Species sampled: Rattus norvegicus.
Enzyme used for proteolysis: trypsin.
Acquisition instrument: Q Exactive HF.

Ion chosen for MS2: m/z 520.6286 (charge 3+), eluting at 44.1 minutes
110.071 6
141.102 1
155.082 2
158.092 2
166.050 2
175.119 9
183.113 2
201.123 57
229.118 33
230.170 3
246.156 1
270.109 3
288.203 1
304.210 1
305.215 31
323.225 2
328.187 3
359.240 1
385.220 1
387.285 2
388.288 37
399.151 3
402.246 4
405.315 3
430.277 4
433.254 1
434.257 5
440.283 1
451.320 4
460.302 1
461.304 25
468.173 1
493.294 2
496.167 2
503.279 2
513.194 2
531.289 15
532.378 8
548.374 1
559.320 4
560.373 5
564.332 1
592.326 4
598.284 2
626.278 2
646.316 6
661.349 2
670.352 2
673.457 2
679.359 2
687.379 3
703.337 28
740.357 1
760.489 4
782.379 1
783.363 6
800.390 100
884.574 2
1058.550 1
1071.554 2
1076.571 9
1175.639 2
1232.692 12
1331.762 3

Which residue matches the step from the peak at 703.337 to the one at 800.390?
Between the peaks lies a gap of 97.053, matching proline (P), for which the residue mass is 97.053.

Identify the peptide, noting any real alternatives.
DLVK[TMTpro]PGDENLR
Certainty: 99%

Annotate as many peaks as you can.
| m/z | ion |
|---|---|
| 175.119 | y1 |
| 288.203 | y2 |
| 402.246 | y3 |
| 531.289 | y4 |
| 646.316 | y5 |
| 703.337 | y6 |
| 800.390 | y7 |
| 1232.692 | y8 |
| 1331.762 | y9 |
| 229.118 | b2 |
| 328.187 | b3 |
| 760.489 | b4 |
| 158.092 | y1-NH3 |
| 385.220 | y3-NH3 |
| 782.379 | y7-H2O |
| 783.363 | y7-NH3 |
| 201.123 | a2 |
| 155.082 | internal PG |
| 270.109 | internal PGD |
| 399.151 | internal PGDE |
| 513.194 | internal PGDEN |
| 532.378 | internal VK[TMTpro] |
| 626.278 | internal PGDENL |
| 305.215 | whole tag |

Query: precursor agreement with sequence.
The error is 0.0 ppm relative to the theoretical m/z of 520.6286.

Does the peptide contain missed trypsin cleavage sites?
No.

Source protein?
GRIP1-associated protein 1 (Gripap1, Q9JHZ4), residues 775 to 785.

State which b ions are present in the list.
b2, b3 and b4.